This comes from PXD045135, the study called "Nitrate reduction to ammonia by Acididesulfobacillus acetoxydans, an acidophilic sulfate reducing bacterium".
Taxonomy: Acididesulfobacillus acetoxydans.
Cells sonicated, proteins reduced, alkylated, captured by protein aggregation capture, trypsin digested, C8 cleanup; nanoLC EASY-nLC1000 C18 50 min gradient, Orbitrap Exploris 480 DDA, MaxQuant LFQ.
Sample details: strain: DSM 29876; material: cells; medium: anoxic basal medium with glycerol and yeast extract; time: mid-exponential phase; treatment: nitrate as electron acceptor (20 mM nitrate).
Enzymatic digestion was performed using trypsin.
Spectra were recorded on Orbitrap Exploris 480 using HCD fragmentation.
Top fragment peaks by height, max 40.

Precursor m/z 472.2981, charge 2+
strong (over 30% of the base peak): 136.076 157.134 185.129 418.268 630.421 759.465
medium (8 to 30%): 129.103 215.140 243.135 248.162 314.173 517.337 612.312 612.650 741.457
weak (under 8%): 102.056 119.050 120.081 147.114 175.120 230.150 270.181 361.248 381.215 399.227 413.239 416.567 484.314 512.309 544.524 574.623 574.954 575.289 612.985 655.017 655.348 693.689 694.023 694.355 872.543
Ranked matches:
1. ALELVGLTK	99%
Modifications: none
Formula: C43H78N10O13
Calculated mass: 942.5750 Da
Precursor mass error: +7.1 ppm
Cleavages seen: 8 of 8
From protein: Cell division ATP-binding protein FtsE (ftsE, A0A8S0WDZ0)
Position in protein: 121-129
Measured neutral mass: 942.582 Da
Residues the ladder does not order: none
Identified fragments: 157.13 = a2, 759.47 = y7, 185.13 = b2, 630.42 = y6, 418.27 = y4, 517.34 = y5, 741.46 = y7-H2O, 248.16 = y2, 129.10 = y1-H2O, 243.14 = internal LE, 314.17 = b3, 215.14 = internal LT, 147.11 = y1, 102.06 = immonium E, 270.18 = internal LVG, 361.25 = y3, 872.54 = y8, 399.23 = internal ELVG, 230.15 = y2-H2O